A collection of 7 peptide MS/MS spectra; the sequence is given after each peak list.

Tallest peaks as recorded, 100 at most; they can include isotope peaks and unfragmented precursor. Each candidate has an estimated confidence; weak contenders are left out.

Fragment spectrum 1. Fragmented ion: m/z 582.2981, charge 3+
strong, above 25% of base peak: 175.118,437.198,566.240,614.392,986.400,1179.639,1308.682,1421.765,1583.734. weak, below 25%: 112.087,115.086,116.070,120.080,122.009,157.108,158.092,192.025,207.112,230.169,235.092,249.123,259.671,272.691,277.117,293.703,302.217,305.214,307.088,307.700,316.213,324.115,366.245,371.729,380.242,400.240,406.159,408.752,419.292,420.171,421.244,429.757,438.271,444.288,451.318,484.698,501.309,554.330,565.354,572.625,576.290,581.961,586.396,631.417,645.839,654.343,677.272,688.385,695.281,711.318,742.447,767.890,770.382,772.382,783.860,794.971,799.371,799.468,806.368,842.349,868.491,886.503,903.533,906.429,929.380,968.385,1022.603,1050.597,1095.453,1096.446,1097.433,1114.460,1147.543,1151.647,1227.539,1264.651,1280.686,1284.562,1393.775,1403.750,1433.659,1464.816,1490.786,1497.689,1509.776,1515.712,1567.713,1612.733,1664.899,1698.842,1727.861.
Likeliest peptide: [+304.2071]-RGLQGSFEELC[+45.9877]R, 90%
Protein match: Long-chain-fatty-acid--CoA ligase 1 (Acsl1, P41216) | Neutral mass: 1743.872 Da
Annotated peaks: 175.118 y1, 324.115 y2, 437.198 y3, 566.240 y4, 695.281 y5, 842.349 y6, 929.380 y7, 986.400 y8, 1114.460 y9, 1227.539 y10, 1284.562 y11, 259.671 b2^2, 631.417 b3, 316.213 b3^2, 380.242 b4^2, 408.752 b5^2, 903.533 b6, 1050.597 b7, 1179.639 b8, 1308.682 b9, 1421.765 b10, 157.108 y1-H2O, 158.092 y1-NH3, 307.088 y2-NH3, 420.171 y3-NH3, 677.272 y5-H2O, 968.385 y8-H2O, 484.698 y8-H2O^2, 1096.446 y9-H2O, 1097.433 y9-NH3, 501.309 b2-NH3, 614.392 b3-NH3, 307.700 b3-NH3^2, 742.447 b4-NH3, 371.729 b4-NH3^2, 799.468 b5-NH3, 400.240 b5-NH3^2, 886.503 b6-NH3, 645.839 b9-H2O^2, 1403.750 b10-H2O, 1022.603 a7, 1151.647 a8, 1280.686 a9, 1393.775 a10, 576.290 prec-H2O^3, 249.123 internal FE-CO, 277.117 internal FE, 406.159 internal FEE, 112.087 immonium R-NH3, 120.080 immonium F, 305.214 whole tag

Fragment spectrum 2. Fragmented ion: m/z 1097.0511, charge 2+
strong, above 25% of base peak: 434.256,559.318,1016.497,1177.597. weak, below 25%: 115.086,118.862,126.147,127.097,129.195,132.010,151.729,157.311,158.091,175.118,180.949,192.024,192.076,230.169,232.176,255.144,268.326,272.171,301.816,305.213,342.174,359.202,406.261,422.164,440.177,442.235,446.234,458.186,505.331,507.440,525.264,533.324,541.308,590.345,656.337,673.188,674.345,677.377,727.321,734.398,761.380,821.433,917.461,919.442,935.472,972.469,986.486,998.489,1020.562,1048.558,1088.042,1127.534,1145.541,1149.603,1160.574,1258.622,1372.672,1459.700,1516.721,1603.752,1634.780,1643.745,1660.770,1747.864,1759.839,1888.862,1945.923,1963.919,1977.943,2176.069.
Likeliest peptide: [TMTpro]-EVGSGSNLEPGTSDLSSPR, 99%
Calculated monoisotopic mass: 2192.0882 Da | Precursor mass error: -0.2 ppm | Protein match: Protein phosphatase 1 regulatory subunit 3A (Ppp1r3a, Q99MR9) | Neutral mass: 2192.088 Da
Annotated peaks: 175.118 y1, 272.171 y2, 359.202 y3, 446.234 y4, 559.318 y5, 674.345 y6, 761.380 y7, 919.442 y9, 1016.497 y10, 1145.541 y11, 1258.622 y12, 1372.672 y13, 1459.700 y14, 1516.721 y15, 1603.752 y16, 1660.770 y17, 1759.839 y18, 434.256 b1, 533.324 b2, 590.345 b3, 677.377 b4, 734.398 b5, 821.433 b6, 935.472 b7, 1048.558 b8, 1177.597 b9, 1634.780 b14, 1747.864 b15, 158.091 y1-NH3, 255.144 y2-NH3, 342.174 y3-NH3, 541.308 y5-H2O, 656.337 y6-H2O, 998.489 y10-H2O, 1127.534 y11-H2O, 1643.745 y17-NH3, 917.461 b7-H2O, 1160.574 b9-NH3, 406.261 a1, 505.331 a2, 1020.562 a8, 1149.603 a9, 1088.042 prec-H2O^2, 458.186 internal PGTSD, 305.213 whole tag

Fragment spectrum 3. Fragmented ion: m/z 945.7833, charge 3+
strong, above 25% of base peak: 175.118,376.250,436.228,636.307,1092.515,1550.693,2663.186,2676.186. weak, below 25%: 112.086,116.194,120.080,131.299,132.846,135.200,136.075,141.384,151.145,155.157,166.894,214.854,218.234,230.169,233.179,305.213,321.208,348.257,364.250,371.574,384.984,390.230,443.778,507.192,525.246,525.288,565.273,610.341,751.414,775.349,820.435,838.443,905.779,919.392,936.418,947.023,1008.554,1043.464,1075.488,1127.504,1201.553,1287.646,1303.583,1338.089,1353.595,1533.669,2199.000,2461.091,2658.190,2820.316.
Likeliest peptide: [+304.2071]-AC[+45.9877]LISLGYDVENDRQGDAEFNR, 90%
Protein match: Alpha-actinin-4 (Actn4, P57780) | Neutral mass: 2834.328 Da
Annotated peaks: 175.118 y1, 436.228 y3, 565.273 y4, 636.307 y5, 936.418 y8, 1092.515 y9, 775.349 y13^2, 376.250 b1, 525.246 b2, 751.414 b4, 838.443 b5, 1008.554 b7, 919.392 y8-NH3, 1075.488 y9-NH3, 820.435 b5-H2O, 348.257 a1, 610.341 a3, 112.086 immonium R-NH3, 120.080 immonium F, 136.075 immonium Y, 305.213 whole tag

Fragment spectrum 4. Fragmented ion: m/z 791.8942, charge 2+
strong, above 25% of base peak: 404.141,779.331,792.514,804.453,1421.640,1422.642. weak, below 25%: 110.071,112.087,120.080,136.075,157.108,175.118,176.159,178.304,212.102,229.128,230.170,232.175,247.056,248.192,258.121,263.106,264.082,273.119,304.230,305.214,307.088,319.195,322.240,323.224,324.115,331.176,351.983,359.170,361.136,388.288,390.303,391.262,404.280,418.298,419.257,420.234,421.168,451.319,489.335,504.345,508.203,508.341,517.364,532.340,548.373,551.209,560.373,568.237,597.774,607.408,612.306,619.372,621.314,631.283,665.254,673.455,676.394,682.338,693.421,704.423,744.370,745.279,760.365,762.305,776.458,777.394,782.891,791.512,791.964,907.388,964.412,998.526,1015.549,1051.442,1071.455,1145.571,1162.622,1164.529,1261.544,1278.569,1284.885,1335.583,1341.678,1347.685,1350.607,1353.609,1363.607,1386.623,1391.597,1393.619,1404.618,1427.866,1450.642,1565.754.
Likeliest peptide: [+304.2071]-NLSGQPNFPC[+45.9877]R, 90%
Protein match: Transmembrane 9 superfamily member 3 (Tm9sf3, Q9ET30) | Neutral mass: 1581.774 Da
Annotated peaks: 175.118 y1, 324.115 y2, 421.168 y3, 568.237 y4, 779.331 y6, 907.388 y7, 964.412 y8, 1051.442 y9, 1164.529 y10, 419.257 b1, 532.340 b2, 619.372 b3, 676.394 b4, 804.453 b5, 1015.549 b7, 1162.622 b8, 157.108 y1-H2O, 307.088 y2-NH3, 404.141 y3-NH3, 551.209 y4-NH3, 665.254 y5-NH3, 762.305 y6-NH3, 998.526 b7-NH3, 391.262 a1, 504.345 a2, 776.458 a5, 782.891 prec-H2O^2, 273.119 internal SGQ, 359.170 internal PNF, 112.087 immonium R-NH3, 120.080 immonium F, 305.214 whole tag

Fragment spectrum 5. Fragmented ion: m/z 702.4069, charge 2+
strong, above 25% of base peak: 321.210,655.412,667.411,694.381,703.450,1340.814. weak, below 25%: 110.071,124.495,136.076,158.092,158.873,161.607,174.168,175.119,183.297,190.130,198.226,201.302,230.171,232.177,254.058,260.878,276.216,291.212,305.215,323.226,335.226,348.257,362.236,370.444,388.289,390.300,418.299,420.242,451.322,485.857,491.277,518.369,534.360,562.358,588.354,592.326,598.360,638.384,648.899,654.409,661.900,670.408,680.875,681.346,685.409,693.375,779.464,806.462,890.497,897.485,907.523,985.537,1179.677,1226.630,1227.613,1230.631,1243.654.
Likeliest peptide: [TMTpro]-GETTLM[Oxidation]K[TMTpro], 90%
Calculated monoisotopic mass: 1402.7987 Da | Precursor mass error: +0.4 ppm | Protein match: Vascular cell adhesion protein 1 (Vcam1, P29533) | Neutral mass: 1402.799 Da
Annotated peaks: 451.322 y1, 598.360 y2, 362.236 b1, 491.277 b2, 592.326 b3, 693.375 b4, 806.462 b5, 534.360 y2-CH4SO, 670.408 prec-CH4SO^2, 305.215 whole tag

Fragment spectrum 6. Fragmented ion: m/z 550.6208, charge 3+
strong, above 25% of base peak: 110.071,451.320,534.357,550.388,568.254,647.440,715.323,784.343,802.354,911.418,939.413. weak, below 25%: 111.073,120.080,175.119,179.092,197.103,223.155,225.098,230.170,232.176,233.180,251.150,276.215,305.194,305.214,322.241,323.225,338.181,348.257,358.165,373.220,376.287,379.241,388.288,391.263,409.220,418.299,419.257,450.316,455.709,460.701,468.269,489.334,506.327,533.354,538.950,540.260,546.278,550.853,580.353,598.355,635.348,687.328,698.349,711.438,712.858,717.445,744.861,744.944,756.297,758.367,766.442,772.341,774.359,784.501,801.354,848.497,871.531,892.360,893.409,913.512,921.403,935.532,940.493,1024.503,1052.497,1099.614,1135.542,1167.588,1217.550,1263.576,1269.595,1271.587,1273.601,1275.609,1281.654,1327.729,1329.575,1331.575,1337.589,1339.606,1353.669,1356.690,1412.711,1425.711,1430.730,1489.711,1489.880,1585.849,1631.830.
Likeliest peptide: [+304.2071]-NC[+45.9877]FSHLM[+15.9949]K[+304.2071], 90%
Protein match: Mannose-6-phosphate isomerase (Mpi, Q924M7) | Neutral mass: 1648.841 Da
Annotated peaks: 451.320 y1, 598.355 y2, 711.438 y3, 848.497 y4, 935.532 y5, 468.269 y5^2, 419.257 b1, 568.254 b2, 715.323 b3, 802.354 b4, 939.413 b5, 1052.497 b6, 534.357 y2-CH4SO, 647.440 y3-CH4SO, 784.501 y4-CH4SO, 871.531 y5-CH4SO, 784.343 b4-H2O, 921.403 b5-H2O, 391.263 a1, 540.260 a2, 687.328 a3, 774.359 a4, 911.418 a5, 1024.503 a6, 197.103 internal SH-CO, 223.155 internal HL-CO, 225.098 internal SH, 251.150 internal HL, 338.181 internal SHL, 110.071 immonium H, 120.080 immonium F, 305.214 whole tag, 111.073 immonium H M+1

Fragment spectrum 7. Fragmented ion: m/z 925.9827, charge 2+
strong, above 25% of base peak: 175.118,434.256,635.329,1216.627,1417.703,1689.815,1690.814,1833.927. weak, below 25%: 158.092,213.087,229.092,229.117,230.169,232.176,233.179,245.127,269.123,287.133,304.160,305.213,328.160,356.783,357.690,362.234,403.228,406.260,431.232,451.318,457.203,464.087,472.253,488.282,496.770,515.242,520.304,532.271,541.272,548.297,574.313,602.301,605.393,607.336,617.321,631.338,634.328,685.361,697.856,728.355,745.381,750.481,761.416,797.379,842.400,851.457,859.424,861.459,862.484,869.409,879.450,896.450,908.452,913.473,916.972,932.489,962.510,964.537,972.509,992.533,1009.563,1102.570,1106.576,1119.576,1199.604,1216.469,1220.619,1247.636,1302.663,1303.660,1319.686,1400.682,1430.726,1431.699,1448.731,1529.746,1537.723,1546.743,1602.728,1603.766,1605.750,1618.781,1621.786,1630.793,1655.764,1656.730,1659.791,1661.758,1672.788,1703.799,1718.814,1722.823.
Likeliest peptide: [TMTpro]-ENSPFINNVEVER, 99%
Calculated monoisotopic mass: 1849.9495 Da | Precursor mass error: +0.7 ppm | Neutral mass: 1849.951 Da
Annotated peaks: 175.118 y1, 304.160 y2, 403.228 y3, 532.271 y4, 631.338 y5, 745.381 y6, 859.424 y7, 972.509 y8, 1119.576 y9, 1216.627 y10, 1303.660 y11, 1417.703 y12, 434.256 b1, 548.297 b2, 635.329 b3, 879.450 b5, 992.533 b6, 1106.576 b7, 1220.619 b8, 1319.686 b9, 1448.731 b10, 158.092 y1-NH3, 287.133 y2-NH3, 515.242 y4-NH3, 728.355 y6-NH3, 842.400 y7-NH3, 1199.604 y10-NH3, 1400.682 y12-NH3, 617.321 b3-H2O, 1302.663 b9-NH3, 1430.726 b10-H2O, 1431.699 b10-NH3, 406.260 a1, 520.304 a2, 607.336 a3, 851.457 a5, 964.537 a6, 916.972 prec-H2O^2, 229.092 internal NN, 229.117 internal VE, 245.127 internal PF, 328.160 internal NNV, 457.203 internal NNVE, 472.253 internal PFIN, 685.361 internal PFINNV, 305.213 whole tag

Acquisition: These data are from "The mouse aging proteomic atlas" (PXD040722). Sample organism: Mus musculus. enzyme=trypsin. Which instrument? Orbitrap Fusion Lumos.